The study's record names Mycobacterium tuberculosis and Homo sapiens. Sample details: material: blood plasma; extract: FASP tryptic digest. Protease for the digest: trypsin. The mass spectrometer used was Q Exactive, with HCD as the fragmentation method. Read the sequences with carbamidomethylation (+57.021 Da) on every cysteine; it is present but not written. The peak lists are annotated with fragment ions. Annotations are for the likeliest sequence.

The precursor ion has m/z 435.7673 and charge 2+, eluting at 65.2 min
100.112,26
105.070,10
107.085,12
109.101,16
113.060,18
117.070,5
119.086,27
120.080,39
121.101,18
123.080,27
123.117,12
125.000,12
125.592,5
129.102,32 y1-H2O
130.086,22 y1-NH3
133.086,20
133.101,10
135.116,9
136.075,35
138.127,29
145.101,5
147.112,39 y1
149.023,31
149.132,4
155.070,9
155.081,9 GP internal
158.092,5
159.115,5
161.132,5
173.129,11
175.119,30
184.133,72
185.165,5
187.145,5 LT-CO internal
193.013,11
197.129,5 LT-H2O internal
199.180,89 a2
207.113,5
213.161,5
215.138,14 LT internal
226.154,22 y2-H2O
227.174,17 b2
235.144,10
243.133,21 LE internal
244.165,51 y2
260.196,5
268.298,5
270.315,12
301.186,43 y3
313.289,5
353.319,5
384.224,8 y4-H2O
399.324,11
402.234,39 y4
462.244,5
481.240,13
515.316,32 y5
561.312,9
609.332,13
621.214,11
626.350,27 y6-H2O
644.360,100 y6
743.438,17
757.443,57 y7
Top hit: LLELTGPK (confident)
Calculated mass: 869.5222 Da
Share of listed intensity explained: 49%
Protein match: Alpha-1B-glycoprotein (A1BG, P04217)
Residues: 107-114
Precursor neutral mass: 869.520 Da
Order not fixed by the main ion series: none